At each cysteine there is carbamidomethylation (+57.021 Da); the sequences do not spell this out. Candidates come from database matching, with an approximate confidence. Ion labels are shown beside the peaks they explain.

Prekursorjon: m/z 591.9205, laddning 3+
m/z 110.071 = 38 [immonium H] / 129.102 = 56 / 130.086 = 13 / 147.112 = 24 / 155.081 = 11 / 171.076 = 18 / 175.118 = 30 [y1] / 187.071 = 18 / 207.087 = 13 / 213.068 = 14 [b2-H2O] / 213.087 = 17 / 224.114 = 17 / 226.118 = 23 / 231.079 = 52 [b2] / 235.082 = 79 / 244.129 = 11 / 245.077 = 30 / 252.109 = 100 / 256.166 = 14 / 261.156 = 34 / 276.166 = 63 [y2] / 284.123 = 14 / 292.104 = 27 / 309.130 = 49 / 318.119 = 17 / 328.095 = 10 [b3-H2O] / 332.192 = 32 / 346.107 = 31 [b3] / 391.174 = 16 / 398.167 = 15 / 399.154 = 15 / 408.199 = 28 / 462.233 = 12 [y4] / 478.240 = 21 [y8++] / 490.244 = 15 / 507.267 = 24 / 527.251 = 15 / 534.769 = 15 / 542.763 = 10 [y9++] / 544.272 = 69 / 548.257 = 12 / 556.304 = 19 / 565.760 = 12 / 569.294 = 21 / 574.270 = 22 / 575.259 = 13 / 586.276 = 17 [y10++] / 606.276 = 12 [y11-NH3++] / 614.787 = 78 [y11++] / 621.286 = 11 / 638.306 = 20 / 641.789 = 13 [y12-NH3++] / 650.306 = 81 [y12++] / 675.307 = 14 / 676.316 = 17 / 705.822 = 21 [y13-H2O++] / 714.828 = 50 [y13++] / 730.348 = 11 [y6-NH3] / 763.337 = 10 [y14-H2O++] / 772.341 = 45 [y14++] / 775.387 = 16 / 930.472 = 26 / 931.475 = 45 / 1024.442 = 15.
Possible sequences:
1) (+27.99)-MADEAGSEAHREGETR [more likely than not]

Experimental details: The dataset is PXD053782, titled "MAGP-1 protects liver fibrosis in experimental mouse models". In terms of species, the sample is from Mus musculus. Recorded for this sample: material: liver extracellular matrix scaffold; genotype: wild type (Mfap2+/+ littermate); treatment: carbon tetrachloride (CCl4) injection; time: 8 weeks of CCl4; extract: decellularized insoluble matrix, in-solution digest. Digestion enzyme: trypsin. Note that the data were acquired on LTQ Orbitrap Elite with HCD fragmentation.